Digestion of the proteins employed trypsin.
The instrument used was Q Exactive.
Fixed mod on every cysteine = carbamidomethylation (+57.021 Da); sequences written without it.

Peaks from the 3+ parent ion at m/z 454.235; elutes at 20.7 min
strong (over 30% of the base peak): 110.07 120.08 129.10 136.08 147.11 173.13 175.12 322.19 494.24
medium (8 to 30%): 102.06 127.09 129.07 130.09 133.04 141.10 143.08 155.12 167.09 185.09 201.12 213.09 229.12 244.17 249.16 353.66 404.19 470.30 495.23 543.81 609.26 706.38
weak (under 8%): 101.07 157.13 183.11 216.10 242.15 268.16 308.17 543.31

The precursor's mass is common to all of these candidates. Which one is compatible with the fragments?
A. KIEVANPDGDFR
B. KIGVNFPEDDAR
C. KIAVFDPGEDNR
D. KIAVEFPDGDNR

Option: A; peptide: KIEVANPDGDFR. Matching b and y ions: 6 for A, 1 for B, 2 for C and 2 for D.

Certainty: almost certain
Peak annotations:
102.06,imm. E
120.08,imm. F
175.12,y1
322.19,y2
353.66,y6^2
470.30,b4
494.24,y4
609.26,y5